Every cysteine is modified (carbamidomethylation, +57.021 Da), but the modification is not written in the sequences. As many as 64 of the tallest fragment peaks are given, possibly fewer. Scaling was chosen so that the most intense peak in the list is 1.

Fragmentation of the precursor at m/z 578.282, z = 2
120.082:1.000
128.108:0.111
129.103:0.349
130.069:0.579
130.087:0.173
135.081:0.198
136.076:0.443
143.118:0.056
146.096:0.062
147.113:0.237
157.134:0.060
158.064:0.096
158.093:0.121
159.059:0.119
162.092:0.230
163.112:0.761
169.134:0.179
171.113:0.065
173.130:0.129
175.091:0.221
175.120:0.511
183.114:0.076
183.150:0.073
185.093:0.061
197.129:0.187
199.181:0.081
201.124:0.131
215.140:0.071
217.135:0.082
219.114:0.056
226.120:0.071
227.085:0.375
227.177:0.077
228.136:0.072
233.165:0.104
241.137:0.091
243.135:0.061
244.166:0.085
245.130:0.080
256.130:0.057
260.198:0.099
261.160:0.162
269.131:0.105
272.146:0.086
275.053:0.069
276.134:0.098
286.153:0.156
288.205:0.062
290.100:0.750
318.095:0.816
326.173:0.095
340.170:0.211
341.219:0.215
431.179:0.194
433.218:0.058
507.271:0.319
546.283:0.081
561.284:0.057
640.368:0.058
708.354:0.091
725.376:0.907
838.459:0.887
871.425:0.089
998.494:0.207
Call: [+26.0157]-MCLFAGFQR [90%]
PTMs: an acetaldehyde adduct on the N-terminus | Matched intensity: 53% | Cleavages seen: 5 of 8 | Species: Homo sapiens
Explained peaks:
y1 175.120
y4 507.271
y6 725.376
y7 838.459
y8 998.494
b1 158.064
b2 318.095
b3 431.179
y1-NH3 158.093
y2-NH3 286.153
y3-NH3 433.218
y5-NH3 561.284
y6-NH3 708.354
a1 130.069
a2 290.100
FA internal 219.114
LF-CO internal 233.165
LF internal 261.160
FQ internal 276.134
imm F 120.082

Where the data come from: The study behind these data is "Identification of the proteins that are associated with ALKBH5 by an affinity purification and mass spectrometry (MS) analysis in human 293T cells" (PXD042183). Sample organism: Homo sapiens. Recorded for this sample: strain: HEK293T; material: nuclear extract; genotype: overexpression of HA-tagged ALKBH5; treatment: anti-HA affinity purification (bait HA-ALKBH5); medium: DMEM with 10% fetal bovine serum; extract: anti-HA immunoprecipitate, in-gel. Protein cleavage by trypsin. Which instrument and fragmentation? Q Exactive and HCD.